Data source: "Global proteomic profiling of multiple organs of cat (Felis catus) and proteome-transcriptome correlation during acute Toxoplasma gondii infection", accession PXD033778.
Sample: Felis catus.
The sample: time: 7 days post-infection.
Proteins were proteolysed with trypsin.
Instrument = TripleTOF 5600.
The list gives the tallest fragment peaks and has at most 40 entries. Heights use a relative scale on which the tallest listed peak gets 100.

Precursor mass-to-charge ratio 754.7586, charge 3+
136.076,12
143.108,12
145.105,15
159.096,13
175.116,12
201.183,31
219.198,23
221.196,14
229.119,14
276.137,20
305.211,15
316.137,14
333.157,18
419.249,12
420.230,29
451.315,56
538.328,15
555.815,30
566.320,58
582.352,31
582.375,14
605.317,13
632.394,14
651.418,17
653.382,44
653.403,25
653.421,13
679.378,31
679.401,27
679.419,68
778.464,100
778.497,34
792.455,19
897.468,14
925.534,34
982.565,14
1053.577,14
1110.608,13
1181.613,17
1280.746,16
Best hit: (itraq8)-NFLVFQGAVESIAMK(itraq8)
ID confidence: high, 99%
Elemental formula: C90[13C]14H168N24[15N]2O27S; Precursor error: -7.2 ppm; Intensity explained: 49%; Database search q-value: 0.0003; Protein's organism: Felis catus; Order not shown by the fragments: A8-V9, E10-I12
Explained peaks:
136.076,12 = ?
143.108,12 = ?
145.105,15 = ?
159.096,13 = ?
175.116,12 = ?
201.183,31 = ?
219.198,23 = ?
221.196,14 = ?
229.119,14 = int. VE
276.137,20 = ?
305.211,15 = cleaved tag
316.137,14 = ?
333.157,18 = ?
419.249,12 = b1
420.230,29 = ?
451.315,56 = y1
538.328,15 = a2
555.815,30 = ?
566.320,58 = b2
582.352,31 = y2
582.375,14 = ?
605.317,13 = ?
632.394,14 = ?
651.418,17 = a3
653.382,44 = ?
653.403,25 = y3
653.421,13 = ?
679.378,31 = ?
679.401,27 = b3
679.419,68 = ?
778.464,100 = b4
778.497,34 = ?
792.455,19 = y12++
897.468,14 = ?
925.534,34 = b5
982.565,14 = y6
1053.577,14 = b6
1110.608,13 = b7
1181.613,17 = ?
1280.746,16 = b9